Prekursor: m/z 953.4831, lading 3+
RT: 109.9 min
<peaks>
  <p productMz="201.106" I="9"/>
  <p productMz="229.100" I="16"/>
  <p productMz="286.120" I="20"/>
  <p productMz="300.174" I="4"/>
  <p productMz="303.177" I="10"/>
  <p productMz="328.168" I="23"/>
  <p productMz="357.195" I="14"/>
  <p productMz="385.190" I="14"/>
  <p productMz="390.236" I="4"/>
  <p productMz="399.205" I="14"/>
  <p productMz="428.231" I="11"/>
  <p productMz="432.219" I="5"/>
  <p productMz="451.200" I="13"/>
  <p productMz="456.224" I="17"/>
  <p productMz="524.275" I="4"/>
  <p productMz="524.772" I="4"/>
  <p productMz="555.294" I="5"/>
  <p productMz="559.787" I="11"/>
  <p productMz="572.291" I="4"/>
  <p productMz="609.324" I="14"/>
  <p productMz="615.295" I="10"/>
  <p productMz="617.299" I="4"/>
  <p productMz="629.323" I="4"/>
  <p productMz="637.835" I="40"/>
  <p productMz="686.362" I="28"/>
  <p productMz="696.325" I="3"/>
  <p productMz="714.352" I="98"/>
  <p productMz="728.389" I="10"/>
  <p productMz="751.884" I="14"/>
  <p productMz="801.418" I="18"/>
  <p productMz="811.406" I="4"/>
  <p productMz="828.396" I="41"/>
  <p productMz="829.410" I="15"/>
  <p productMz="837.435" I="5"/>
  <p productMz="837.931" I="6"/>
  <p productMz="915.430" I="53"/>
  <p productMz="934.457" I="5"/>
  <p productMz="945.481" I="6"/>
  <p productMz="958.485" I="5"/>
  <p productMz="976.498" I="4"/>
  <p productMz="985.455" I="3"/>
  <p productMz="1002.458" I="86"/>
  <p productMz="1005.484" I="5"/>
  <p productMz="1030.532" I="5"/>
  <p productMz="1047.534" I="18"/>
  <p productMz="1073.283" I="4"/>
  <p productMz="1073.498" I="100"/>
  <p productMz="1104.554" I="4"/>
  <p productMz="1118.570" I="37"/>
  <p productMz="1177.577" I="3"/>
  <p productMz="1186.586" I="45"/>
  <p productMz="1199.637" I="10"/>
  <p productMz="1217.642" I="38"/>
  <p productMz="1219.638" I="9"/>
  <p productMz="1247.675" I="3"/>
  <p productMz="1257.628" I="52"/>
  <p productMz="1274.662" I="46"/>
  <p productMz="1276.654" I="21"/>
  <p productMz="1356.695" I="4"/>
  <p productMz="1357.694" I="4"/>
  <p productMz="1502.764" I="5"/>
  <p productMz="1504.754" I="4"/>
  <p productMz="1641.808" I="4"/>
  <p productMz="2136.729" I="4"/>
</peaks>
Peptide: LPVMMGVTFAAVGPMVAIASSNPGQEGAR, good; or PLVMMGVTFAAVGPMVAIASSNPGQEGAR, speculative
The order of two neighbouring residues is in doubt.
Modified residues: none
Chemical formula: C124H204N34O37S3
Mass error: -0.5 ppm
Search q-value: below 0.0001
Fragment assignments, taking the likeliest candidate:
* 201.11 = int. PM-CO
* 229.10 = int. PM
* 286.12 = int. GPM
* 303.18 = y3
* 328.17 = int. PVM
* 385.19 = int. VGPM
* 399.21 = int. PMVA
* 432.22 = y4
* 572.29 = b5
* 615.30 = int. PVMMGV
* 617.30 = y6
* 629.32 = b6
* 714.35 = y7
* 728.39 = b7
* 828.40 = y8
* 915.43 = y9
* 958.49 = b9-H2O
* 976.50 = b9
* 1002.46 = y10
* 1047.53 = b10
* 1073.50 = y11
* 1118.57 = b11
* 1186.59 = y12
* 1199.64 = b12-H2O
* 1217.64 = b12
* 1257.63 = y13
* 1274.66 = b13
* 1356.70 = y14
* 1357.69 = y14 iso1
* 1502.76 = b15
* 1641.81 = y17

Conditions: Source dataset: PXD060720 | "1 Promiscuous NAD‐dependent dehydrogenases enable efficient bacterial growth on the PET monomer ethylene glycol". The origin of the sample is Paracoccus denitrificans SD1. The sample: material: cells. The proteins were cleaved with trypsin. Fragmentation by HCD; spectra measured on Orbitrap Exploris 480.